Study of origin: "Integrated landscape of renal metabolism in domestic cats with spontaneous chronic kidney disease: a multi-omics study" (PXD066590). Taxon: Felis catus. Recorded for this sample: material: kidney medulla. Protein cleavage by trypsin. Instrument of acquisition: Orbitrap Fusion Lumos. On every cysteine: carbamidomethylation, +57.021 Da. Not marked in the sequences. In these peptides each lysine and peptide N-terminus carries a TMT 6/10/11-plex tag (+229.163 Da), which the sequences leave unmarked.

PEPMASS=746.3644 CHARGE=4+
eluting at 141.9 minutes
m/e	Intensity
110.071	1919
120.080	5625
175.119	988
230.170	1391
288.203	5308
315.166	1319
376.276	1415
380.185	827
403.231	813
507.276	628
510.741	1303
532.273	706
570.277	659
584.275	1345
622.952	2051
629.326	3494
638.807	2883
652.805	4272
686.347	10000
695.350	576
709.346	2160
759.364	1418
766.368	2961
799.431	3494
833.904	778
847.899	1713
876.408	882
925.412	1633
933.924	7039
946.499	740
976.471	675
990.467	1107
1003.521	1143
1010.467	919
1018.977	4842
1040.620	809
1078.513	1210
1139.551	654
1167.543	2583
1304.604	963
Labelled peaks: y1 +R at 175.12, y2 +L at 288.20, y3 +D at 403.23, y4 +E at 532.27, y5 +P at 629.33, y5^2 at 315.17, y6 +G at 686.35, y7 +L at 799.43, y8 +F at 946.50, y9 +G at 1003.52, b2 +YN at 507.28, b4 +HD at 759.36, b4^2 at 380.19, b6^2 +FN at 510.74, b7 +F at 1167.54, b7^2 at 584.28, b8 +H at 1304.60, b8^2 at 652.81, b9^2 +I at 709.35, b10^2 +N at 766.37, b11^2 +Y at 847.90, b12^2 +G at 876.41, b13^2 +D at 933.92, b13^3 at 622.95, b14^2 +L at 990.47, b15^2 +G at 1018.98, b13-NH3^2 at 925.41, b15-NH3^2 at 1010.47, a7 at 1139.55, imm H at 110.07, imm F at 120.08, tag ion at 230.17
ID: YNHDFNFHINYGDLGFLGPEDLR
Confidence in the match: 99%
PTMs: only the fixed ones
Molecular formula: C135[13C]4H193N34[15N]O39
Share of listed intensity explained: 89%
Bonds covered: 19 of 22
Source protein: Hypoxia up-regulated protein 1 (HYOU1, A0ABI7ZPE1)
Residues: 487-509
Taxon: Felis catus
Stretches of unproven order: Y1-N2, H3-D4, F5-N6